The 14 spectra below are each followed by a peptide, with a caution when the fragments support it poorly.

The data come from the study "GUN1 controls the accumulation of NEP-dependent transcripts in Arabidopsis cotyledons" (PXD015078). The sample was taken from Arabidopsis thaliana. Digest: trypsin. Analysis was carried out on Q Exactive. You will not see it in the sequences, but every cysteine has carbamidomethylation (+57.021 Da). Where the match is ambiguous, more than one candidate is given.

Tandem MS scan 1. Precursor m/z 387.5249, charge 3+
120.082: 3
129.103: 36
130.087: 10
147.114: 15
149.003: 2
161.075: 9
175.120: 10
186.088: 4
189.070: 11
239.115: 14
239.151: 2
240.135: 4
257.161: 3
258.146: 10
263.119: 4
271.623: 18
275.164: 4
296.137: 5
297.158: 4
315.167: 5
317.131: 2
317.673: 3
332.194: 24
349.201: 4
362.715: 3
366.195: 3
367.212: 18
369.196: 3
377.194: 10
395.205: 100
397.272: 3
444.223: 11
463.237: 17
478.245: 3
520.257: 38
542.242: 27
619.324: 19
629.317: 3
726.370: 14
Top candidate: HTGVM(+15.99)VGMGQK
How sure: 99%
Modifications: oxidation on M5 | Order taken from the database: H1-T2, G9-Q10
Assignments: 147.114 -> y1; 332.194 -> y3; 463.237 -> y4; 520.257 -> y5; 619.324 -> y6; 239.115 -> b2; 296.137 -> b3; 395.205 -> b4; 542.242 -> b5; 271.623 -> b5++; 129.103 -> y1-H2O; 130.087 -> y1-NH3; 257.161 -> y2-H2O; 258.146 -> y2-NH3; 315.167 -> y3-NH3; 377.194 -> b4-H2O; 478.245 -> b5-CH4SO; 367.212 -> a4; 366.195 -> p-CH4SO+++; 161.075 -> internal GM-CO; 186.088 -> internal GQ; 189.070 -> internal GM; 317.131 -> internal MGQ

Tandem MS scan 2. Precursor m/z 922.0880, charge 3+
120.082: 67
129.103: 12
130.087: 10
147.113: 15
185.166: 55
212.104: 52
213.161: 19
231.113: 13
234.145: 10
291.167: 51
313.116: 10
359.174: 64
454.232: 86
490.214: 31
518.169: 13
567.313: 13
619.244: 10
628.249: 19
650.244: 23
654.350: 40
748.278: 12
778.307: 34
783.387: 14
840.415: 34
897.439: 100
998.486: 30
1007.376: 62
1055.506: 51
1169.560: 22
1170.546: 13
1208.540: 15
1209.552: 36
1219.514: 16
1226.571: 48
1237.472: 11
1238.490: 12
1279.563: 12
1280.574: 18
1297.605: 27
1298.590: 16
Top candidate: VIPNFMCQGGDFTAGNGTGGESIYGSK
How sure: 99%
Modifications: only the fixed ones | Order taken from the database: V1-I2, P3-D11, F12-T13
Assignments: 147.113 -> y1; 234.145 -> y2; 291.167 -> y3; 454.232 -> y4; 567.313 -> y5; 654.350 -> y6; 783.387 -> y7; 840.415 -> y8; 897.439 -> y9; 998.486 -> y10; 1055.506 -> y11; 1169.560 -> y12; 1226.571 -> y13; 1297.605 -> y14; 213.161 -> b2; 1219.514 -> b11; 129.103 -> y1-H2O; 130.087 -> y1-NH3; 1208.540 -> y13-H2O; 1209.552 -> y13-NH3; 1280.574 -> y14-NH3; 185.166 -> a2; 212.104 -> internal PN; 359.174 -> internal PNF; 490.214 -> internal PNFM; 650.244 -> internal PNFMC; 778.307 -> internal PNFMCQ; 120.082 -> imm F

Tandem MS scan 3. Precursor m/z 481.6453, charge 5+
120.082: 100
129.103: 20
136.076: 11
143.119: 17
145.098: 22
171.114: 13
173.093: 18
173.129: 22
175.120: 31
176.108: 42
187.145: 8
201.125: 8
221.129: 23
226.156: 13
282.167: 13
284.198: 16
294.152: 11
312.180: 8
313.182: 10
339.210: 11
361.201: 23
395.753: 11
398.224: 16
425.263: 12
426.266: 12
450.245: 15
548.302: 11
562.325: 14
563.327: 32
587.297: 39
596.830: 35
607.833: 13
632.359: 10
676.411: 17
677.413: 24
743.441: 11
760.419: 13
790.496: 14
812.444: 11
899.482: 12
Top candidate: FTAATLEHGM(+15.99)HPPVSPKPEWR
How sure: 90%
Modifications: oxidation on M10 | Order taken from the database: F1-H11, P13-V14, P16-K17, P18-E19
Assignments: 175.120 -> y1; 361.201 -> y2; 587.297 -> y4; 294.152 -> y4++; 812.444 -> y6; 899.482 -> y7; 450.245 -> y7++; 548.302 -> y9++; 596.830 -> y10++; 398.224 -> y10+++; 221.129 -> a2; 145.098 -> internal TA-CO; 173.093 -> internal TA; 226.156 -> internal PK; 120.082 -> imm F

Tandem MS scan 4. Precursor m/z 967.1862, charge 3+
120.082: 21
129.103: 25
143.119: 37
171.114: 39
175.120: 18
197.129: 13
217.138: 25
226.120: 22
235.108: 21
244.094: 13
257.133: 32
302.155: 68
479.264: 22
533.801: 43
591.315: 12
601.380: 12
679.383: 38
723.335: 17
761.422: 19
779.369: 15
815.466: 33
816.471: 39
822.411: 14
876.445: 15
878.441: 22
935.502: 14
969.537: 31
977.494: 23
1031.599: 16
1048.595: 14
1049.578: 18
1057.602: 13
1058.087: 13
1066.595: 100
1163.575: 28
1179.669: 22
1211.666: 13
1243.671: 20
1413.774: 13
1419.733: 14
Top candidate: GIMLGADQPVILHM(+15.99)LDIPPAAEALNGVK
How sure: 60%
Next best: other, probability 40%
Assignments: 969.537 -> y10; 1066.595 -> y11; 533.801 -> y11++; 1179.669 -> y12; 1057.602 -> y20++; 171.114 -> b2; 302.155 -> b3; 129.103 -> y1-H2O; 1048.595 -> y11-H2O; 1049.578 -> y11-NH3; 143.119 -> a2; 244.094 -> internal GAD

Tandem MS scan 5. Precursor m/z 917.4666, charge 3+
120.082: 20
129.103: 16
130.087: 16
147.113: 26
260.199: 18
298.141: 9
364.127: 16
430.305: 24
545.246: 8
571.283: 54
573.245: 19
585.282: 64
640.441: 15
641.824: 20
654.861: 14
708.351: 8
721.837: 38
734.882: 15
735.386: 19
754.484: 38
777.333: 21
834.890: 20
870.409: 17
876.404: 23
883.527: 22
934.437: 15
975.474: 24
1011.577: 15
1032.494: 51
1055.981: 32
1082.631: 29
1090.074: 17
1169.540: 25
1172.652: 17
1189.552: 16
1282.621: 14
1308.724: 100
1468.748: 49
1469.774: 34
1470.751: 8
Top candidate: FSGGSHGFVVGHICPEAQEGGPIGLIK
How sure: 99%
Modifications: only the fixed ones | Order taken from the database: F1-H6, G7-F8, P15-E16, P22-I23
Assignments: 147.113 -> y1; 260.199 -> y2; 430.305 -> y4; 640.441 -> y6; 754.484 -> y8; 883.527 -> y9; 1011.577 -> y10; 1082.631 -> y11; 1308.724 -> y13; 654.861 -> y13++; 1468.748 -> y14; 734.882 -> y14++; 573.245 -> b6; 777.333 -> b8; 876.404 -> b9; 975.474 -> b10; 1032.494 -> b11; 1169.540 -> b12; 585.282 -> b12++; 1282.621 -> b13; 641.824 -> b13++; 721.837 -> b14++; 834.890 -> b16++; 870.409 -> b17++; 934.437 -> b18++; 1055.981 -> b21++; 1189.552 -> b24++; 129.103 -> y1-H2O; 130.087 -> y1-NH3; 545.246 -> a6; 298.141 -> internal PEA; 120.082 -> imm F; 735.386 -> y14++ iso1

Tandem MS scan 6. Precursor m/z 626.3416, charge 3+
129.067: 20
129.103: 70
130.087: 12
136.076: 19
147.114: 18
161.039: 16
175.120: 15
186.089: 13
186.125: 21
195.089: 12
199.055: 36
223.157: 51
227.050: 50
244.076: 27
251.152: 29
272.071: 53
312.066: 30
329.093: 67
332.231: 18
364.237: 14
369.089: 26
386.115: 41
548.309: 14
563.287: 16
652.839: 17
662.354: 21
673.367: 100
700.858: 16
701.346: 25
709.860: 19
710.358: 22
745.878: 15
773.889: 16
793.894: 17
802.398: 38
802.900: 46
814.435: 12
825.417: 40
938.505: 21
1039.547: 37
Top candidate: HIILQNNENKPVTNSR
How sure: 90%
Modifications: none | Order taken from the database: H1-I2, Q5-K10, P11-S15
Assignments: 175.120 -> y1; 673.367 -> y6; 700.858 -> y12++; 251.152 -> b2; 364.237 -> b3; 223.157 -> a2

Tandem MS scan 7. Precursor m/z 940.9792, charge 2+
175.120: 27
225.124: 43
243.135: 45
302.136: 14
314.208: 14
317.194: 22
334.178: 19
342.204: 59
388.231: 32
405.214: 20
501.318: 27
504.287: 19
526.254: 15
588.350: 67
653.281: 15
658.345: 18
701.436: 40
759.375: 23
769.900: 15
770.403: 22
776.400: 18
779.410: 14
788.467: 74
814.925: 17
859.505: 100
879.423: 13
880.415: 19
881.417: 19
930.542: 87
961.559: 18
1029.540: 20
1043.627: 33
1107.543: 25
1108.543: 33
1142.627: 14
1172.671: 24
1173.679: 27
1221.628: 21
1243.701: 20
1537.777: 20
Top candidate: DGM(+15.99)TATDLVLTVTQMLR
How sure: 50%
Next best: VSMASTIRSATTEVTNGR, probability 15%; other, probability 35%
Assignments, taking the likeliest candidate: 175.120 -> y1; 961.559 -> y8; 1173.679 -> y10

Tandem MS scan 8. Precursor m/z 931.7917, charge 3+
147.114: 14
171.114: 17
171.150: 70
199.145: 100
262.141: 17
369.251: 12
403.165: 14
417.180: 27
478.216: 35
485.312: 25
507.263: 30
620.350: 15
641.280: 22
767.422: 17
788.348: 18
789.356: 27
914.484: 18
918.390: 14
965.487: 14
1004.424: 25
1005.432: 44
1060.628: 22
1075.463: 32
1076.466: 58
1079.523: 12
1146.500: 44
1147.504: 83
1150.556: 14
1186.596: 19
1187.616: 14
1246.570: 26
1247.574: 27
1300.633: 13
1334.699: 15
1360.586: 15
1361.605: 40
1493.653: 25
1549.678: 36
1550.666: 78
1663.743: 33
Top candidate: HTGPGILSMANAGANTNGSQFFICTVK
How sure: 90%
Modifications: only the fixed ones | Order taken from the database: H1-A10, G13-T16, G18-Q20, C24-V26
Assignments: 147.114 -> y1; 507.263 -> y4; 620.350 -> y5; 767.422 -> y6; 914.484 -> y7; 1186.596 -> y10; 1300.633 -> y11; 965.487 -> b10; 1079.523 -> b11; 1150.556 -> b12

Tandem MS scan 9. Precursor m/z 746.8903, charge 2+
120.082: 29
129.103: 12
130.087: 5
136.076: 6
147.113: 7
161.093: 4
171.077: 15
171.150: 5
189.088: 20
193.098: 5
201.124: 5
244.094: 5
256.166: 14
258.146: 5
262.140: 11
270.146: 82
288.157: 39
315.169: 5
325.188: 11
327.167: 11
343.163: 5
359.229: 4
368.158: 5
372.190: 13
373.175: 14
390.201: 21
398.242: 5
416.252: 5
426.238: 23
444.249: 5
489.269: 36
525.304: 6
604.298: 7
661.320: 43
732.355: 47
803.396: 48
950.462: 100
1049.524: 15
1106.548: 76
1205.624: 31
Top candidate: TSVVGVFAAGDVQDK
How sure: 99%
Modifications: none | Order taken from the database: T1-S2
Assignments: 147.113 -> y1; 262.140 -> y2; 390.201 -> y3; 489.269 -> y4; 604.298 -> y5; 661.320 -> y6; 732.355 -> y7; 803.396 -> y8; 950.462 -> y9; 1049.524 -> y10; 1106.548 -> y11; 1205.624 -> y12; 189.088 -> b2; 288.157 -> b3; 444.249 -> b5; 129.103 -> y1-H2O; 130.087 -> y1-NH3; 372.190 -> y3-H2O; 373.175 -> y3-NH3; 171.077 -> b2-H2O; 270.146 -> b3-H2O; 426.238 -> b5-H2O; 525.304 -> b6-H2O; 161.093 -> a2; 416.252 -> a5; 244.094 -> internal QD; 256.166 -> internal VVG; 343.163 -> internal DVQ; 120.082 -> imm F

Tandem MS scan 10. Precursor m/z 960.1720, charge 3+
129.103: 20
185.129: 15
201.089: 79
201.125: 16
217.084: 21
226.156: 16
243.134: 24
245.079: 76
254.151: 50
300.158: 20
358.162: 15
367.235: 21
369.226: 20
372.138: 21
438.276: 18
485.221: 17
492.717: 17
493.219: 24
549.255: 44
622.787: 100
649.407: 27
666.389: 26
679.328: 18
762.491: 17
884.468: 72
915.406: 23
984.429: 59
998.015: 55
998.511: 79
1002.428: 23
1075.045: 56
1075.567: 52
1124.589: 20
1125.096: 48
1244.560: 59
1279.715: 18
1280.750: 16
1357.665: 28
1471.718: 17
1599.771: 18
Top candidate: M(+15.99)SHISTGGGASLELLEGKPLPGVLALDEA
How sure: 90%
Modifications: oxidation on M1 | Order taken from the database: M1-H3, S5-A10, L12-E13, L15-E16, G17-L20, P21-G22, L24-A29
Assignments: 884.468 -> y9; 1279.715 -> y13; 372.138 -> b3; 485.221 -> b4; 915.406 -> b10; 1002.428 -> b11; 1244.560 -> b13; 622.787 -> b13++; 1357.665 -> b14; 679.328 -> b14++; 1599.771 -> b16; 998.015 -> b20++; 1075.045 -> b22++; 1124.589 -> b23++; 201.089 -> y2-H2O; 984.429 -> b11-H2O; 492.717 -> b11-H2O++; 549.255 -> b12-H2O++; 185.129 -> internal LA; 201.125 -> internal IS; 217.084 -> internal DE-CO; 226.156 -> internal KP; 243.134 -> internal LE; 245.079 -> internal DE; 254.151 -> internal PGV; 300.158 -> internal LEG; 358.162 -> internal LDE; 367.235 -> internal LPGV; 998.511 -> b20++ iso1; 1125.096 -> b23++ iso1

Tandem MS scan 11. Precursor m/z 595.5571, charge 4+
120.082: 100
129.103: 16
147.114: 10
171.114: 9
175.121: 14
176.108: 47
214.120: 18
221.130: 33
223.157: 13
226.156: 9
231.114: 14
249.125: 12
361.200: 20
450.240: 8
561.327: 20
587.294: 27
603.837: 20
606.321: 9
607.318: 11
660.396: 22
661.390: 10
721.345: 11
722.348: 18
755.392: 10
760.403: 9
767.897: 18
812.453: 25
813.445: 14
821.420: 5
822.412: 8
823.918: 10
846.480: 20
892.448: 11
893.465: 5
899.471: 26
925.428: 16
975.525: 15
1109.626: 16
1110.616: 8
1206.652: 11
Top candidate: FTAATLEHGMNPPISPKPEWR
How sure: 90%
Modifications: none | Order taken from the database: F1-T2, A3-N11, P13-I14, P16-K17, P18-E19
Assignments: 175.121 -> y1; 361.200 -> y2; 587.294 -> y4; 812.453 -> y6; 899.471 -> y7; 450.240 -> y7++; 1109.626 -> y9; 1206.652 -> y10; 603.837 -> y10++; 249.125 -> b2; 231.114 -> b2-H2O; 823.918 -> b16-H2O++; 221.130 -> a2; 226.156 -> internal PK; 120.082 -> imm F

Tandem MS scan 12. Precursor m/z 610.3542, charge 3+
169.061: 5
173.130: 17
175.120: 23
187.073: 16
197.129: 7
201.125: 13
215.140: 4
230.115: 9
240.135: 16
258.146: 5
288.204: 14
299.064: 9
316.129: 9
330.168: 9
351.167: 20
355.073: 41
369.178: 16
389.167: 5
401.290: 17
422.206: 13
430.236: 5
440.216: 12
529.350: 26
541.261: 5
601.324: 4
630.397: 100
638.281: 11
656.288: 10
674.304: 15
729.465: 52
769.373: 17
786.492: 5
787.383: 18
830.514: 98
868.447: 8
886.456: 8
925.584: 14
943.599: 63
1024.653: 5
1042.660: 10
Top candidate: EGVTATDLVLTVTQILR
How sure: 99%
Modifications: none | Order taken from the database: E1-G2, V3-D7
Assignments: 175.120 -> y1; 288.204 -> y2; 401.290 -> y3; 529.350 -> y4; 630.397 -> y5; 729.465 -> y6; 830.514 -> y7; 943.599 -> y8; 1042.660 -> y9; 187.073 -> b2; 674.304 -> b7; 787.383 -> b8; 886.456 -> b9; 925.584 -> y8-H2O; 1024.653 -> y9-H2O; 169.061 -> b2-H2O; 369.178 -> b4-H2O; 440.216 -> b5-H2O; 541.261 -> b6-H2O; 656.288 -> b7-H2O; 769.373 -> b8-H2O; 868.447 -> b9-H2O; 258.146 -> a3; 173.130 -> internal VT-CO; 197.129 -> internal LT-H2O; 201.125 -> internal VT; 215.140 -> internal LT; 230.115 -> internal TQ; 330.168 -> internal TDL; 389.167 -> internal TATD

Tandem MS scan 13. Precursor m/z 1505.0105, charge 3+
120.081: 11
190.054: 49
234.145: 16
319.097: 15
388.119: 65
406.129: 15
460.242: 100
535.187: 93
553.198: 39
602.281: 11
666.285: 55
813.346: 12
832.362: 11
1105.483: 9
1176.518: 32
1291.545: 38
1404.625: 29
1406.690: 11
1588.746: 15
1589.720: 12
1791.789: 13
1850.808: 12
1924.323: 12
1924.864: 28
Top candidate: (+42.01)-M(+15.99)ESFLFTSESVNEGHPDKLCDQISDAILDACLEQDPESK
How sure: 90%
Modifications: acetylation on the N-terminus and oxidation on M1 | Order taken from the database: T7-P16, D17-D25, A26-I27, C31-L32, E33-D35, P36-E37, S38-K39
Assignments: 234.145 -> y2; 460.242 -> y4; 832.362 -> y7; 1105.483 -> y9; 1176.518 -> y10; 1291.545 -> y11; 1404.625 -> y12; 1588.746 -> y14; 190.054 -> b1; 319.097 -> b2; 406.129 -> b3; 553.198 -> b4; 666.285 -> b5; 813.346 -> b6; 1850.808 -> b16; 1791.789 -> y32-NH3++; 388.119 -> b3-H2O; 535.187 -> b4-H2O; 602.281 -> b5-CH4SO; 120.081 -> imm F

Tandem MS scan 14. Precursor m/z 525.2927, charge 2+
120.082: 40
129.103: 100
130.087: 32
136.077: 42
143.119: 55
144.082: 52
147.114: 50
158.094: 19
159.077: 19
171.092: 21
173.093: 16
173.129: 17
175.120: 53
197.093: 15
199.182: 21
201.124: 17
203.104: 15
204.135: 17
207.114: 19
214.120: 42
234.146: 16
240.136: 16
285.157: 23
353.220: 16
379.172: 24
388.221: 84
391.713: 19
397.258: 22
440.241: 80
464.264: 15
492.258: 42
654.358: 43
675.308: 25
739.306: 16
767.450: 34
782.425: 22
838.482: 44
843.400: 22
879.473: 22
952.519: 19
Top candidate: GLPSGHIPGSK
How sure: 99%
Modifications: none | Order taken from the database: G1-L2, S4-I7, P8-G9
Assignments: 147.114 -> y1; 234.146 -> y2; 388.221 -> y4; 782.425 -> y8; 391.713 -> y8++; 879.473 -> y9; 440.241 -> y9++; 129.103 -> y1-H2O; 130.087 -> y1-NH3; 143.119 -> a2; 379.172 -> internal PSGH; 492.258 -> internal PSGHI